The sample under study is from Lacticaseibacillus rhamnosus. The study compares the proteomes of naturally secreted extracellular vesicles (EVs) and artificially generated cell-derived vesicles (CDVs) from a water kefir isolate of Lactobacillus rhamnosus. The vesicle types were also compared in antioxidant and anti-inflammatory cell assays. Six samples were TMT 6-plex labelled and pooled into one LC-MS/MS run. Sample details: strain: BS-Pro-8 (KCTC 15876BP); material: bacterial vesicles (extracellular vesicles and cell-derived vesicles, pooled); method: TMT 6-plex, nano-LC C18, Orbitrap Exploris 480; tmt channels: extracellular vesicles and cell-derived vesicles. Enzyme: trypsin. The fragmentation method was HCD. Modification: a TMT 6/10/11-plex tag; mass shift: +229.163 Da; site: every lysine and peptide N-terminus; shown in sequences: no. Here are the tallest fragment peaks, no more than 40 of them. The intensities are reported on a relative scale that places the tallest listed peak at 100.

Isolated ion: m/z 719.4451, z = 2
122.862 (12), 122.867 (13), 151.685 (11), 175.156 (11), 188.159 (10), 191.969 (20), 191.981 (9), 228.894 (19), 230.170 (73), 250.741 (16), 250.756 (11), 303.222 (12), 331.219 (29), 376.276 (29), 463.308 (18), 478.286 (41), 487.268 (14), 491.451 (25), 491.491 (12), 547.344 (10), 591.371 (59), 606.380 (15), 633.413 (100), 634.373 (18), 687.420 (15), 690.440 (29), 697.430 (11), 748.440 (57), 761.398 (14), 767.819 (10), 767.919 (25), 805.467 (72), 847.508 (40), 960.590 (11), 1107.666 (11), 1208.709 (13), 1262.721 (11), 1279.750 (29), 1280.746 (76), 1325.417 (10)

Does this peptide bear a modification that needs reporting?
Yes, record deamidation on N5.

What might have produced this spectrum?
TFIVN[Deamidated]GLSK
Chance of being right: 0.99

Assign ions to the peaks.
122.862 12 ?
122.867 13 ?
151.685 11 ?
175.156 11 ?
188.159 10 ?
191.969 20 ?
191.981 9 ?
228.894 19 ?
230.170 73 whole tag
250.741 16 ?
250.756 11 ?
303.222 12 a1
331.219 29 b1
376.276 29 y1
463.308 18 y2
478.286 41 b2
487.268 14 ?
491.451 25 ?
491.491 12 ?
547.344 10 ?
591.371 59 b3
606.380 15 ?
633.413 100 y4
634.373 18 ?
687.420 15 ?
690.440 29 b4
697.430 11 ?
748.440 57 y5
761.398 14 ?
767.819 10 ?
767.919 25 ?
805.467 72 b5
847.508 40 y6
960.590 11 y7
1107.666 11 y8
1208.709 13 ?
1262.721 11 ?
1279.750 29 ?
1280.746 76 ?
1325.417 10 ?

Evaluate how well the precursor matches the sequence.
The calculated m/z equals 719.4395; accordingly, the error equals +7.8 ppm.

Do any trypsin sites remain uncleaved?
No.